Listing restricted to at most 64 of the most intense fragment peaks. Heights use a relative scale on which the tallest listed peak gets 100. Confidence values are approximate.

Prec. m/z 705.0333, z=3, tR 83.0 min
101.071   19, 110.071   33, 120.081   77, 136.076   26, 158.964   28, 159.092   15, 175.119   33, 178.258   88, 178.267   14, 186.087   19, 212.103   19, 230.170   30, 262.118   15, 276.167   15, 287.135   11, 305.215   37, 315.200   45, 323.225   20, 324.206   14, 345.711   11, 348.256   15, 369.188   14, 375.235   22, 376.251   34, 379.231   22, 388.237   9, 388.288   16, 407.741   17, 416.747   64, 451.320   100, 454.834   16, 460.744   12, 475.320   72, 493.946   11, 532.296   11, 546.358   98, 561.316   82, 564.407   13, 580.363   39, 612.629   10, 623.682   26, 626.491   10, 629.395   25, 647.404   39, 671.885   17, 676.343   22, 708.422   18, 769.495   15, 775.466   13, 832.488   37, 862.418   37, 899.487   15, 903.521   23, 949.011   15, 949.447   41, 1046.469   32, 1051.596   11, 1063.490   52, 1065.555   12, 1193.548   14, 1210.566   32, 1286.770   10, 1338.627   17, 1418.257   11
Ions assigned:
101.07 → Imm-Q
120.08 → Imm-F
159.09 → Imm-W
175.12 → y1+
186.09 → internal QG
262.12 → internal FN
276.17 → y2+
287.14 → internal TQG
305.22 → intact tag
348.26 → a1+
375.24 → y3+
376.25 → b1+
475.32 → b2+
546.36 → b3+
561.32 → y4+
629.40 → b4-H2O+
647.40 → b4+
676.34 → y5+
775.47 → b5+
832.49 → b6+
862.42 → y6+
903.52 → b7+
949.45 → y7+
1046.47 → y8-NH3+
1063.49 → y8+
1193.55 → y9-NH3+
1210.57 → y9+
1338.63 → y11+
Peptide matches:
1. (+304.21)-AVATQGAFNSWDWVTR - 0.99
Molecular formula: C90[13C]7H142N24[15N]2O27
Calculated mass: 2112.0713 Da
Error: +3.2 ppm
Intensity explained: 53%
Source protein: Contactin-associated protein 1 (Cntnap1, O54991)
Residues: 85-100
Residues the ladder does not order: none

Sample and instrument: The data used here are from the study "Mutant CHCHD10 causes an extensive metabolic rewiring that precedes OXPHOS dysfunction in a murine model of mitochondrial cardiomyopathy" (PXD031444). Derived from Mus musculus. Sample details: material: heart. Peptides were produced with trypsin as the protease. Spectra were acquired by HCD fragmentation; the instrument was Orbitrap Fusion Lumos.